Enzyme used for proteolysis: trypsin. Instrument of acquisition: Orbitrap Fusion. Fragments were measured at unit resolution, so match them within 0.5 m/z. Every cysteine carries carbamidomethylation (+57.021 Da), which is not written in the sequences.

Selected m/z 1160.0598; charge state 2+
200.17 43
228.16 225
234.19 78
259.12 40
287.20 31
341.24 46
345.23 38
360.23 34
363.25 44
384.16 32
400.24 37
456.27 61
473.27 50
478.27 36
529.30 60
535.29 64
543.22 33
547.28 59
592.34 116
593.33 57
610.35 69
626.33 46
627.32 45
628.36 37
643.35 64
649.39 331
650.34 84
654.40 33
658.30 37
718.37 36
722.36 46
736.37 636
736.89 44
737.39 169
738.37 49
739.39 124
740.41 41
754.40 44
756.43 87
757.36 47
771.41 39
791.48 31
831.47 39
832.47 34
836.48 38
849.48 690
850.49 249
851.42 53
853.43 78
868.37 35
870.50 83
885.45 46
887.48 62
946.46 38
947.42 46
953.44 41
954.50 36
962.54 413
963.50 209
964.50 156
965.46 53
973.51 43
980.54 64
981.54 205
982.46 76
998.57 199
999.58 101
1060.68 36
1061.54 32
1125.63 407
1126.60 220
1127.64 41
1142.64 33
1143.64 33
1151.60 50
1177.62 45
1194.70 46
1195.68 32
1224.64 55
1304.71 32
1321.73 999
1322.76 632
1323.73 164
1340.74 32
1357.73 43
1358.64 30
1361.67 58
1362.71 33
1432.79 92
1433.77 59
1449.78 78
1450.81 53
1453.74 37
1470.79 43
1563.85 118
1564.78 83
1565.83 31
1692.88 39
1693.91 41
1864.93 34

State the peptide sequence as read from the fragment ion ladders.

The precursor is at m/z 1160.0598, its charge is 2+, and its neutral mass is 2318.105 Da.

From a start of water plus a proton (19.018), the y ions read from the C-terminal end:
y2 234.19: +215.17 = possibly K/Q + S, or N + T
y3 363.25: +129.06 = E
y4 478.27: +115.02 = D
y5 535.29: +57.02 = G
y6 592.34: +57.05 = G
y7 649.39: +57.05 = G
y8 736.37: +86.98 = S
y9 849.48: +113.11 = L/I
y10 962.54: +113.06 = L/I
y11 1125.63: +163.09 = Y
y12 1224.64: +99.01 = V
y13 1321.73: +97.09 = P
y14 1449.78: +128.05 = K/Q
y15 1563.85: +114.07 = N
y16 1692.88: +129.03 = E
From the last y ion to the whole peptide (MH+): 626.23 = a stretch of undetermined residues

The b-ion series, read from the N-terminus, with a start of 1.007 (one proton):
b2 228.16: +227.15 = possibly A + R, or K/Q + V, or L/I + N
b3 341.24: +113.08 = L/I
b4 456.27: +115.03 = D
b(n) 756.43: +300.16 = possibly H + Y, or N + W
b(n) 870.50: +114.07 = N
b(n) 998.57: +128.07 = K/Q
b(n) 1194.70: +196.13 = possibly P + V
b(n) 1357.73: +163.03 = Y
b(n) 1470.79: +113.06 = L/I

From b 456.27, y 1692.88 and the neutral mass: 170.97 = possibly G + N

That gives [gap 227.15]LD[gap 170.97]EN(K/Q)PVYLLSGGGDE[gap 215.17]; these steps do not settle the rest. Read L as L or I.

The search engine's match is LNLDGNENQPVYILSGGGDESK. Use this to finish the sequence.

LN weighs 227.127, for the gap of 227.15.
GN weighs 171.064, for the gap of 170.97.
SK weighs 215.127, for the gap of 215.17.
Peptide mass: 2318.103 Da (calculated).

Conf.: 0.99
Matched peaks: y13 (1321.73), y9 (849.48), y8 (736.37), y13 isotope (1322.76), y10 (962.54), y11 (1125.63), y7 (649.39), y9 isotope (850.49), b2 (228.16), y11 isotope (1126.60), y10 isotope (963.50), b9-NH3 (981.54), b9 (998.57), b7-NH3 (739.39), y15 (1563.85), y6 (592.34), b9 isotope (999.58), y14-NH3 (1432.79), b7 (756.43), y7 isotope (650.34), b8 (870.50), y15 isotope (1564.78), y14 (1449.78), b8-NH3 (853.43), y2 (234.19), b9-NH3 isotope (982.46), b6-NH3 (610.35), y5 (535.29), b9-H2O (980.54), b4 (456.27), y14-NH3 isotope (1433.77), y6 isotope (593.33), y12 (1224.64), y14 isotope (1450.81), b7 isotope (757.36), b3 (341.24), b11 (1194.70), b11-NH3 (1177.62), y3 (363.25), b12 (1357.73), a2 (200.17), b13 (1470.79), y16 isotope (1693.91), b7-NH3 isotope (740.41), y16 (1692.88), y9-H2O (831.47), y3-H2O (345.23), b13-NH3 (1453.74), y4 (478.27), y8-H2O (718.37), y13-NH3 (1304.71), b12-NH3 (1340.74), b11 isotope (1195.68), b12 isotope (1358.64)